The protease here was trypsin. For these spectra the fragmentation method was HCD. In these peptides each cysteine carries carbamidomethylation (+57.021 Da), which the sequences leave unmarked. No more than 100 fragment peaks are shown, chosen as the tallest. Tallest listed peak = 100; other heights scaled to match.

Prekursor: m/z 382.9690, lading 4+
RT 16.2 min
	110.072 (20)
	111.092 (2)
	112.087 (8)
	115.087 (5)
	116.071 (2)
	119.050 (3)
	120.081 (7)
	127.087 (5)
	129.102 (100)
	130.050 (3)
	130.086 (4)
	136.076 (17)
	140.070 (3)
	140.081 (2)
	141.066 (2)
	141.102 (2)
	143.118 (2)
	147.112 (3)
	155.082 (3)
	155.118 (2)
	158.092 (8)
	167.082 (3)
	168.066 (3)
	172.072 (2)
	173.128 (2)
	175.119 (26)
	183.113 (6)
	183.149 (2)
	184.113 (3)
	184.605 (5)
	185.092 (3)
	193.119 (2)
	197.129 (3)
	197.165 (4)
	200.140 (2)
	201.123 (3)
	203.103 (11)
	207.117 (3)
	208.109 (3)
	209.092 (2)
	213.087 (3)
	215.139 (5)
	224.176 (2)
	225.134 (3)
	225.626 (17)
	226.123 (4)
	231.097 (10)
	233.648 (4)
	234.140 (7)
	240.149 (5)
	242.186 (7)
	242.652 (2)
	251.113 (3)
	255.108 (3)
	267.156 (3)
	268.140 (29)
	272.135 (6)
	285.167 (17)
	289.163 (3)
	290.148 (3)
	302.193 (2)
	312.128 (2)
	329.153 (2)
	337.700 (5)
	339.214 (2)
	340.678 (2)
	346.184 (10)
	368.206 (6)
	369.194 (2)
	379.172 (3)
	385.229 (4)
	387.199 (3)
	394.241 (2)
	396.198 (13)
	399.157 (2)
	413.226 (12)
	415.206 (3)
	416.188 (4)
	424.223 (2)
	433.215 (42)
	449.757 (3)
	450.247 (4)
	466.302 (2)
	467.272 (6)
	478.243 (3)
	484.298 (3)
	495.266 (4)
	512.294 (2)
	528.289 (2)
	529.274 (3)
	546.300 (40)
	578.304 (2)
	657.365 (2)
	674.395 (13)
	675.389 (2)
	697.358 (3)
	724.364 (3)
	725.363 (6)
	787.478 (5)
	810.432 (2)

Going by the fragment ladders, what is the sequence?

From precursor m/z 382.9690 and charge 4+, the neutral mass comes to 1527.847 Da.

Stepping through the y ions from the C-terminus, beginning from water plus a proton (19.018):
y1 175.119: +156.101 = R
y2 289.163: +114.044 = N
y3 346.184: +57.021 = G
y4 433.215: +87.031 = S
y5 546.300: +113.085 = L/I
y6 674.395: +128.095 = K
y7 787.478: +113.083 = L/I
Last y ion to whole peptide (MH+): 741.38 = an unresolved gap

b series, N-terminal residue first, counted from a proton (1.007):
b2 285.167: +284.160 = a mass that would fit Q + R
b3 413.226: +128.059 = Q
b4 512.294: +99.068 = V

Joining the ladders at b 512.294 and y 787.478: 230.09 = a mass that would fit E + T, or M + V

What the steps support is <284.160>QV<230.09>LKLSGNR; they leave the rest open. L stands for leucine or isoleucine, which have the same mass.

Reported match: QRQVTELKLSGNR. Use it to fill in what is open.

- QR: calculated 284.160, observed 284.160
- TE: calculated 230.090, observed 230.09
Whole peptide: calculated 1527.848 Da, measured 1527.847.

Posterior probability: 99%
Fragment ions:
| m/z | ion |
|---|---|
| 433.215 | y(4) |
| 546.300 | y(5) |
| 268.140 | b(2)-NH3 |
| 175.119 | y(1) |
| 285.167 | b(2) |
| 674.395 | y(6) |
| 396.198 | b(3)-NH3 |
| 413.226 | b(3) |
| 203.103 | TE-CO internal |
| 346.184 | y(3) |
| 231.097 | TE internal |
| 112.087 | immonium R-NH3 |
| 158.092 | y(1)-NH3 |
| 242.186 | LK internal |
| 183.113 | VT-H2O internal |
| 725.363 | b(6)-NH3 |
| 272.135 | y(2)-NH3 |
| 337.700 | y(6)^2 |
| 787.478 | y(7) |
| 450.247 | y(8)-NH3^2 |
| 385.229 | a(3) |
| 495.266 | b(4)-NH3 |
| 416.188 | y(4)-NH3 |
| 267.156 | b(2)-H2O |
| 449.757 | y(8)-H2O^2 |
| 289.163 | y(2) |
| 207.117 | b(3)^2 |
| 213.087 | TE-H2O internal |
| 208.109 | y(4)-H2O^2 |
| 529.274 | y(5)-NH3 |
| 484.298 | a(4) |
| 201.123 | VT internal |
| 415.206 | y(4)-H2O |
| 512.294 | b(4) |
| 173.128 | VT-CO internal |
| 528.289 | y(5)-H2O |
| 394.241 | y(7)^2 |
| 172.072 | GN internal |
| 657.365 | y(6)-NH3 |